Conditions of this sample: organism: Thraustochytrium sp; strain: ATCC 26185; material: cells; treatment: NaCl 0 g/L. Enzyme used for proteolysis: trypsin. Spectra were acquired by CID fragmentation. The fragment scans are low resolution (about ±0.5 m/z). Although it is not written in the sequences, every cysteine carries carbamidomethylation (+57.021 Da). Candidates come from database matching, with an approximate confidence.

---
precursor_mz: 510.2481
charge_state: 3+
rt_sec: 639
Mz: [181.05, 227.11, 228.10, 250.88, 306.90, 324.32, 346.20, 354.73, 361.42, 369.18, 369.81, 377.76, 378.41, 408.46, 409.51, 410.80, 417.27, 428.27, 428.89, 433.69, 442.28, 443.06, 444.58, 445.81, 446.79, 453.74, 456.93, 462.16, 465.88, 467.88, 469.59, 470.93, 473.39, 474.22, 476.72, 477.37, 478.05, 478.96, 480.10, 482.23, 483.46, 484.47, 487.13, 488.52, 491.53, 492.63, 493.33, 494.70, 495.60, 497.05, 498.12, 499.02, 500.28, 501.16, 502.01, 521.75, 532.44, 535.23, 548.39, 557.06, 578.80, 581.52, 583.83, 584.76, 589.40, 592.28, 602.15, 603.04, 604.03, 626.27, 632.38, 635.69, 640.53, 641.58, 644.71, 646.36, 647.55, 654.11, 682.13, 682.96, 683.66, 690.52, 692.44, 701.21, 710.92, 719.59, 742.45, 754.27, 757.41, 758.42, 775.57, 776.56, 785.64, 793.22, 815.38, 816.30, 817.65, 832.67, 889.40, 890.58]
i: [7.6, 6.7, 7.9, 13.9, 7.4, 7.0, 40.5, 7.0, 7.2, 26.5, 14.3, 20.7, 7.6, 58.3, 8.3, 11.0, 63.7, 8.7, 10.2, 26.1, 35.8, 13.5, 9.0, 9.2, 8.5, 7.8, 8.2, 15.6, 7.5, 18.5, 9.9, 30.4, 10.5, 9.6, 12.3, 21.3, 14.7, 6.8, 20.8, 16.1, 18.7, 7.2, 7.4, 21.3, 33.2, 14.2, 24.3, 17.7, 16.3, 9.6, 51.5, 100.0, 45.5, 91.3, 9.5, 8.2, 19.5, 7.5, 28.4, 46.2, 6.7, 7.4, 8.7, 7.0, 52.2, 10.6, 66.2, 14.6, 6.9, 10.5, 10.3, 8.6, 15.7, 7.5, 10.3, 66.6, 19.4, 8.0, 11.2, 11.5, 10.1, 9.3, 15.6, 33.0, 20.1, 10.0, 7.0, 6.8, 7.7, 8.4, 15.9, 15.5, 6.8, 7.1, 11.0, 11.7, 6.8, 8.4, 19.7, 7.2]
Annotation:
y3 +GNR	346.20
y4 +A	417.27
y6 +GD	589.40
y7 +G	646.36
y9 +NE	889.40
y13(2+)	701.21
b4	493.33
b6(2+) +FN	377.76
b7(2+) +E	442.28
b8(2+) +G	470.93
b10(2+) +GD	557.06
b11(2+) +A	592.28
y8-18	757.41
y7 13C	647.55
y9 13C	890.58
Candidate: KLNHFNEGGDAGNR
Estimated probability: 99%
Modified residues: none; Error: +3.0 ppm; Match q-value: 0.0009